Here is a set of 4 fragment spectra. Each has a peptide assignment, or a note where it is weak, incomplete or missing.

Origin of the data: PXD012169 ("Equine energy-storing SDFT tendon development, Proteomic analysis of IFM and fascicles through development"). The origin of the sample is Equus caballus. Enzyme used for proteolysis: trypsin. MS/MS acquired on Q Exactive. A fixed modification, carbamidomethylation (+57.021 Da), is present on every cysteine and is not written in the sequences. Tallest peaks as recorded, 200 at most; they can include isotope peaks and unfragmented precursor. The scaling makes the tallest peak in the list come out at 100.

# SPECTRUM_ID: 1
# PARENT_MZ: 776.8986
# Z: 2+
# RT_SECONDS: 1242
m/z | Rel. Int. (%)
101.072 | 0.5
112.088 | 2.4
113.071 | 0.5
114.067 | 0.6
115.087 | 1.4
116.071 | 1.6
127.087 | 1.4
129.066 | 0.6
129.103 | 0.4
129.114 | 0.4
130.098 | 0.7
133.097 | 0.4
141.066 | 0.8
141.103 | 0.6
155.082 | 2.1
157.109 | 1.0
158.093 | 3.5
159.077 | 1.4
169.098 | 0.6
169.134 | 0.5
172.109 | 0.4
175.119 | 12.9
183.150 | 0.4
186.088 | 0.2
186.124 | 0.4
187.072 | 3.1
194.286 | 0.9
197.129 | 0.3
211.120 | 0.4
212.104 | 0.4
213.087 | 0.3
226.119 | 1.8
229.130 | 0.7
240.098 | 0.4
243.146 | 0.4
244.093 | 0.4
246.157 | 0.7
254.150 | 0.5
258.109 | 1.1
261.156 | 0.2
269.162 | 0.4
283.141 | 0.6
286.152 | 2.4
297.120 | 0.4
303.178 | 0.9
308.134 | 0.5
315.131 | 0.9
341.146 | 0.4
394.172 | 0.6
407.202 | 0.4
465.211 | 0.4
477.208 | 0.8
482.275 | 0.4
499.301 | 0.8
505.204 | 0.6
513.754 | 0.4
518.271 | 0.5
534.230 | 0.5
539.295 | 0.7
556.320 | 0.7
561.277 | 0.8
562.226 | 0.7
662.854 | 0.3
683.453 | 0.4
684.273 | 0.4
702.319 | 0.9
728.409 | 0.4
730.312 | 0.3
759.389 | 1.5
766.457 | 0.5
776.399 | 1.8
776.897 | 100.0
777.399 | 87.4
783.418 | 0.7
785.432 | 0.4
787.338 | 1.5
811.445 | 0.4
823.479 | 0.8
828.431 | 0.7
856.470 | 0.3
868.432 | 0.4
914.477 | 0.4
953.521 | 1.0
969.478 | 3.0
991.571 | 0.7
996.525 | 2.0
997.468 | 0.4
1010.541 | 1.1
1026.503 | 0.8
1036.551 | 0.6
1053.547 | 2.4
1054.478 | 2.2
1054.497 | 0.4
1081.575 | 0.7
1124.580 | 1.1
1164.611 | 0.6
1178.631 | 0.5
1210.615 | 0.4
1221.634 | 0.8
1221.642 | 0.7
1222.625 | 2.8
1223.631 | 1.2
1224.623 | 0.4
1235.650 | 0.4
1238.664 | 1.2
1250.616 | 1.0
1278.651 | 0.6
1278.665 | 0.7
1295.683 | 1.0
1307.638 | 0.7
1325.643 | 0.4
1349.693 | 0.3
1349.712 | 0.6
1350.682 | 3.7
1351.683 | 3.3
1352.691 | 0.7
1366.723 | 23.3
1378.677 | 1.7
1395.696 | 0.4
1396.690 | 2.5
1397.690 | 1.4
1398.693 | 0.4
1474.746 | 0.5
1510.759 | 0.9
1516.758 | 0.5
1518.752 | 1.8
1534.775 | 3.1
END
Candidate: EGGPASGWAGLLPGGAR
Probability correct: 35%
Close rivals: AARAAAGGAASPGPSGGAR [20%]; RAEGLYLFENGQR [20%]; none of these [25%]
Different peptides fit this precursor.
Fragment matches (top candidate):
ion	m/z
precursor²⁺	776.90
precursor²⁺ iso1	777.40
y15	1366.72
y1	175.12
a16	1350.68
y1-NH3	158.09
a16 iso1	1351.68
b2	187.07
a14	1222.63
y3-NH3	286.15
immonium R-NH3	112.09
internal-GP	155.08
internal-GPA	226.12
b16	1378.68
internal-GP-CO	127.09
a2	159.08
a14 iso1	1223.63
y12-NH3	1124.58
y1-H2O	157.11
b14	1250.62
y3	303.18
a16 iso2	1352.69
y2-NH3	229.13
b15	1307.64
y2	246.16
internal-PA	169.10
internal-PA-CO	141.10
internal-GGPA	283.14
internal-AG	129.07
b5-H2O	394.17
internal-AG-CO	101.07
b3	244.09
b4	341.15
a14 iso2	1224.62
internal-GGP	212.10
immonium R	129.11
y15-NH3	1349.69
internal-GGA	186.09

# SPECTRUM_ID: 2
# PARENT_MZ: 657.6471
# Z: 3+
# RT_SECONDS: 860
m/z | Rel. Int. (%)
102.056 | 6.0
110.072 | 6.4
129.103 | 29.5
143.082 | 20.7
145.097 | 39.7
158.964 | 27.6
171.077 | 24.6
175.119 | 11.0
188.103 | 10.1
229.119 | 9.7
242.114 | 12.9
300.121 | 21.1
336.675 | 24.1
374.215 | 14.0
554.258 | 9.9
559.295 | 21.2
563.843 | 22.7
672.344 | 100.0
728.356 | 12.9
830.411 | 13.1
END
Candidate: no reliable match

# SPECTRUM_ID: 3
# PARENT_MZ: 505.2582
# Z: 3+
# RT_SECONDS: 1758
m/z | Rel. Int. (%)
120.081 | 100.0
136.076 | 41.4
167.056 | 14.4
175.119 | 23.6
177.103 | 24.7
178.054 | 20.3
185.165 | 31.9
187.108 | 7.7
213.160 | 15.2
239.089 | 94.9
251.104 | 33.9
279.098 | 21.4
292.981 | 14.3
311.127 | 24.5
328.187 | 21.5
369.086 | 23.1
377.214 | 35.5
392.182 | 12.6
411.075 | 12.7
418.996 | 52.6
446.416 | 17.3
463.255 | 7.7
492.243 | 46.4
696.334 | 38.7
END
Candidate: no peptide assigned

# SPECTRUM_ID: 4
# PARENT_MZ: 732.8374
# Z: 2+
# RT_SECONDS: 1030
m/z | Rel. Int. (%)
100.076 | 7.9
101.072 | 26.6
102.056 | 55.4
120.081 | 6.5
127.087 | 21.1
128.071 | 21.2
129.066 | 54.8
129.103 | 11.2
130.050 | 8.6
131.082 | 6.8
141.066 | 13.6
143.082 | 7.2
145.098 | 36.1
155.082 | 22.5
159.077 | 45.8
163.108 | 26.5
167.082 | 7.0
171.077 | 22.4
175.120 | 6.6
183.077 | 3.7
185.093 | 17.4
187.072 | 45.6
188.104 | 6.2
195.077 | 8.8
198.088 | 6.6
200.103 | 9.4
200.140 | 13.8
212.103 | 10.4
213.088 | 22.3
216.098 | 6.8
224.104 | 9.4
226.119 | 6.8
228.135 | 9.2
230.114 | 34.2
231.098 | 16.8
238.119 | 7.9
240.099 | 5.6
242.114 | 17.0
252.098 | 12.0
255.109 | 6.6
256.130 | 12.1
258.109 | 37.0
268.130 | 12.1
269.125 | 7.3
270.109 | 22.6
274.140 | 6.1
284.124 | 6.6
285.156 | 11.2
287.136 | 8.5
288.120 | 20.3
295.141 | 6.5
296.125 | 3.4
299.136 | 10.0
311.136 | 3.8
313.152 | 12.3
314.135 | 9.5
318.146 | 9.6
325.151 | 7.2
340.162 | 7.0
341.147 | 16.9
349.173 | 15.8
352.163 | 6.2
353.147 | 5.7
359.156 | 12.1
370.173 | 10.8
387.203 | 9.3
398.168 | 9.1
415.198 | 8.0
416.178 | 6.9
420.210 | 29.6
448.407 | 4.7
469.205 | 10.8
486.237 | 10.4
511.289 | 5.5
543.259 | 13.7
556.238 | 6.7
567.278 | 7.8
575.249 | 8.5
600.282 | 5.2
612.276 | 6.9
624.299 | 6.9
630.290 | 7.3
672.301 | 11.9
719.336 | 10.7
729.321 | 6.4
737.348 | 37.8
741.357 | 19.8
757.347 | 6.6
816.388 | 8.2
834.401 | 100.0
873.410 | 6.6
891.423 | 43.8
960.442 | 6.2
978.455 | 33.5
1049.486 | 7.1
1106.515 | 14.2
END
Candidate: no confident match